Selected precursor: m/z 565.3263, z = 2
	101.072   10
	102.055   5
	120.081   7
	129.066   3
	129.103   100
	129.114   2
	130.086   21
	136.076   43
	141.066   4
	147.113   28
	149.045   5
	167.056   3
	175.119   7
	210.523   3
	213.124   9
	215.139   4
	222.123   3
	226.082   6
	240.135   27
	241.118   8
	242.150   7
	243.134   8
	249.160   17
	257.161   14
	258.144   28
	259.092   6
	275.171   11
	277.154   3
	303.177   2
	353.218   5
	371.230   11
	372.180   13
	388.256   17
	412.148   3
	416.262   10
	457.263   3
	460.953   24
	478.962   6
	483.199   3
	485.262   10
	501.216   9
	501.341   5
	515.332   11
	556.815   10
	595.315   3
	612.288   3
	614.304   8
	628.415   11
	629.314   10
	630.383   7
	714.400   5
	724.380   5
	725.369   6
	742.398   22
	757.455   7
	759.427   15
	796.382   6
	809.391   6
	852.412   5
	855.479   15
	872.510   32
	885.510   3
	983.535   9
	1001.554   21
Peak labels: 147.113 y1, 275.171 y2, 388.256 y3, 501.341 y4, 630.383 y5, 759.427 y6, 872.510 y7, 1001.554 y8, 258.144 b2, 371.230 b3, 629.314 b5, 742.398 b6, 855.479 b7, 983.535 b8, 129.103 y1-H2O, 130.086 y1-NH3, 257.161 y2-H2O, 240.135 b2-H2O, 241.118 b2-NH3, 353.218 b3-H2O, 612.288 b5-NH3, 724.380 b6-H2O, 725.369 b6-NH3, 714.400 a6, 556.815 precursor-NH3 2+, 215.139 int(EI-CO), 242.150 int(LQ), 243.134 int(EI), 259.092 int(EE), 372.180 int(EIE), 485.262 int(IEEI), 501.216 int(EIEE), 101.072 immonium Q, 102.055 immonium E
Proposed peptide: KEIEEILQK - secure
Mass error: -0.9 ppm
Backbone bonds with an ion: 8 of 8
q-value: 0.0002
Protein: Exopolyphosphatase (CD630_34910, Q180Z0)
Residues: 236-244
Species: Clostridioides difficile
Observed mass: 1128.638 Da

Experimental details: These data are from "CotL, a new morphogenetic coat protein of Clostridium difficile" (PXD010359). The sample material stems from Clostridioides difficile 630. Conditions of this sample: strain: 630; material: spores; extract: total spore proteins, urea 8 M. Digest: trypsin. Setup: Q Exactive HF, HCD.